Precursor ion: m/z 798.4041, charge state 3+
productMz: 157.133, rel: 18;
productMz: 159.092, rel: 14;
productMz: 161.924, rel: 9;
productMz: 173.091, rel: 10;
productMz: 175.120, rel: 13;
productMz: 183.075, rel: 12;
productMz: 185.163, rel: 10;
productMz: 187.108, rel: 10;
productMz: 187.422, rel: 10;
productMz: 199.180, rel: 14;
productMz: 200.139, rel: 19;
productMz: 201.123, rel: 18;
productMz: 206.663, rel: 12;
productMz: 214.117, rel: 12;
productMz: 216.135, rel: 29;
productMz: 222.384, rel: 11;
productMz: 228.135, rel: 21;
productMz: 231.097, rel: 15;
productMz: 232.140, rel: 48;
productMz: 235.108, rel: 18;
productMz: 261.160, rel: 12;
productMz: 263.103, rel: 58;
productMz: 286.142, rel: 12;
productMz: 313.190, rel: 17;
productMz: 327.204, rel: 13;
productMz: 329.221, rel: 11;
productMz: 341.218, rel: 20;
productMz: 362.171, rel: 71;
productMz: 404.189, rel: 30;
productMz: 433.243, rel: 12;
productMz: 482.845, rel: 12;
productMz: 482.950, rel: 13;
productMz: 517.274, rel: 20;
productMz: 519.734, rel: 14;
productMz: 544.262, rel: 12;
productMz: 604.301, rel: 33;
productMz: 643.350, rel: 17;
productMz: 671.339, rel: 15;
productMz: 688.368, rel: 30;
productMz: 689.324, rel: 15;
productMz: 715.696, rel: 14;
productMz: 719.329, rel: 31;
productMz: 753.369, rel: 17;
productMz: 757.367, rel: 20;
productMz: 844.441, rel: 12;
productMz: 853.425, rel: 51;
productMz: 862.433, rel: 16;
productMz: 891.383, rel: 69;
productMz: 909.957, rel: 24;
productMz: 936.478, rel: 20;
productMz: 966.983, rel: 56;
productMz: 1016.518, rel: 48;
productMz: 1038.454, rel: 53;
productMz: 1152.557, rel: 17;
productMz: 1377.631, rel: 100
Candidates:
1. FDVVNLISKPEIFGDDSIGDGR (99%)
PTMs: none
Calculated monoisotopic mass: 2392.1911 Da
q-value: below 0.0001
Protein match: Alpha,alpha-phosphotrehalase (treC, A0ABV1D0W0)
Location: 195-216
Taxon: Enterocloster hominis
Neutral mass: 2392.190 Da
Residues whose order the peaks leave open: F1-D2, I7-S8, P10-I12, G14-D15, G19-D20
Peak labels: y1 (175.12), NL-CO internal (200.14), IS internal (201.12), VN internal (214.12), SK internal (216.14), NL internal (228.14), y2 (232.14), a2 (235.11), IF internal (261.16), b2 (263.10), IGD internal (286.14), VVN internal (313.19), VNL internal (327.20), ISK internal (329.22), NLI internal (341.22), b3 (362.17), y4 (404.19), y5 (517.27), y10++ (519.73), y6 (604.30), b6-NH3 (671.34), b6 (688.37), y13++ (689.32), y7 (719.33), y14++ (753.37), y16++ (853.43), y9 (891.38), y17++ (909.96), y18++ (966.98), y19++ (1016.52), y10 (1038.45), y13 (1377.63)

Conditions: The proteins underwent trypsin digestion. Tandem mass spectra were obtained on Orbitrap Fusion.